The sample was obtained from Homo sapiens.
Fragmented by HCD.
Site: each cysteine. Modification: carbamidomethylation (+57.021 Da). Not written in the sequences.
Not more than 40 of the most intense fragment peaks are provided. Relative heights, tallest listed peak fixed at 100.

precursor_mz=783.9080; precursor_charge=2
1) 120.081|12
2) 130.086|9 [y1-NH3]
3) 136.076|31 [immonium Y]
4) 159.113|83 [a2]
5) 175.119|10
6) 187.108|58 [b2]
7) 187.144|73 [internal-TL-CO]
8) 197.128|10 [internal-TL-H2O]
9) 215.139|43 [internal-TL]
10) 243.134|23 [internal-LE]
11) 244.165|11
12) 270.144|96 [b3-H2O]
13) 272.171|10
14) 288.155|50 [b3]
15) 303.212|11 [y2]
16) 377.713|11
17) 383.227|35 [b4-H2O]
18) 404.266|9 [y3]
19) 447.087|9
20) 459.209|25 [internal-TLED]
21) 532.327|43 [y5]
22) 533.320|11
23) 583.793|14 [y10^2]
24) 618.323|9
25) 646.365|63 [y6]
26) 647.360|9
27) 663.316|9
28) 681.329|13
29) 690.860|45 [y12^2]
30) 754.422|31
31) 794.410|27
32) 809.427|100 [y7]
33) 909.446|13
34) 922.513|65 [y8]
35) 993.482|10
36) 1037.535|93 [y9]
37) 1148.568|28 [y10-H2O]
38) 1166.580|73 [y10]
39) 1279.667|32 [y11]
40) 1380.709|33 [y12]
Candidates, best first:
* SVTLEDLYNGATRK [0.99]
Modified residues: none | Formula: C67H111N19O24 | Calculated mass: 1565.8049 Da | Matched intensity: 85% | Source protein: DnaJ homolog subfamily A member 1 (DNAJA1, P31689) | Position in protein: 112-125 | Precursor neutral mass: 1565.801 Da